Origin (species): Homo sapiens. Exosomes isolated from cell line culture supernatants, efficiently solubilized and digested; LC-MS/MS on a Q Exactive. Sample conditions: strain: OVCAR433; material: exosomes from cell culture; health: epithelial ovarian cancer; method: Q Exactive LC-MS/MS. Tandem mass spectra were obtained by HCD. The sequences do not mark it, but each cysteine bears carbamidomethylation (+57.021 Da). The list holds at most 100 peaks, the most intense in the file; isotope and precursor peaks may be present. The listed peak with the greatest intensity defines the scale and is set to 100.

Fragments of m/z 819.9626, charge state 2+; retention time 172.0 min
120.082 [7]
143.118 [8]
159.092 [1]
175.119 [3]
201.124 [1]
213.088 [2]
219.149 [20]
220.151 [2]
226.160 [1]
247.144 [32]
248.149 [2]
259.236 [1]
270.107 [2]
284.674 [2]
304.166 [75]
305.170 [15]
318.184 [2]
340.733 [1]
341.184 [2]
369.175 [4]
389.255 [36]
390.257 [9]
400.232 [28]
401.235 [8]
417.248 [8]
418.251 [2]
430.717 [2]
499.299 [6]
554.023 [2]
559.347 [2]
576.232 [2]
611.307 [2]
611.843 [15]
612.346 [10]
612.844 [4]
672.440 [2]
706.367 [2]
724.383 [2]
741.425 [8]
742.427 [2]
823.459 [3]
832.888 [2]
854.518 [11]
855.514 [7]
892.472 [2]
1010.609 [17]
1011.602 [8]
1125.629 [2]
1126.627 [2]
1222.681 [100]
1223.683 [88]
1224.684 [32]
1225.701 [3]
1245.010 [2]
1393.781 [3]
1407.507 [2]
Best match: VFGIPDGVLELVPQR
Reliability: 99%
Not ruled out: nothing close
Molecular formula: C76H123N19O21 | Monoisotopic mass: 1637.9141 Da | Precursor error: -2.1 ppm | Intensity explained: 91%
Matched peaks: 120.082 [F immonium], 175.119 [y(1)], 213.088 [int PD], 219.149 [a(2)], 220.151 [a(2) iso1], 247.144 [b(2)], 248.149 [b(2) iso1], 270.107 [int PDG], 304.166 [b(3)], 305.170 [b(3) iso1], 318.184 [int FGI], 369.175 [int PDGV], 389.255 [a(4)], 390.257 [a(4) iso1], 400.232 [y(3)], 401.235 [y(3) iso1], 417.248 [b(4)], 418.251 [b(4) iso1], 499.299 [y(4)], 611.307 [int PDGVLE], 611.843 [y(11)++], 612.346 [y(11)++ iso1], 612.844 [y(11)++ iso2], 741.425 [y(6)], 742.427 [y(6) iso1], 854.518 [y(7)], 855.514 [y(7) iso1], 1010.609 [y(9)], 1125.629 [y(10)], 1126.627 [y(10) iso1], 1222.681 [y(11)], 1223.683 [y(11) iso1], 1224.684 [y(11) iso2]